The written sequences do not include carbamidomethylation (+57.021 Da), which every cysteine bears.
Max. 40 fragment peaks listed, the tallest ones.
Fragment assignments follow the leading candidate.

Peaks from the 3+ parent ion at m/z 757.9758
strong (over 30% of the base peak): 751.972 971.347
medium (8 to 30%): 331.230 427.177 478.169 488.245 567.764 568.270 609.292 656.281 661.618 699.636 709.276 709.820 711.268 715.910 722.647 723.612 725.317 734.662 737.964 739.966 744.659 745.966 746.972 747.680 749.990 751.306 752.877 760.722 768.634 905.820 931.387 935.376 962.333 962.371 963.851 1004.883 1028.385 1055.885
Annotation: -
What it could be: unidentified
Observed mass: 2270.906 Da

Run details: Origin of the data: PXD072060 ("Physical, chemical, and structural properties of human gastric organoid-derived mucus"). Species in the dataset: Homo sapiens and Sus scrofa domesticus. Sample conditions: material: bioengineered gastric mucus (organoid air-liquid interface monolayer); strain: gastric organoid. The proteins were cleaved with trypsin. The spectra were recorded on Bruker Daltonics timsTOF series.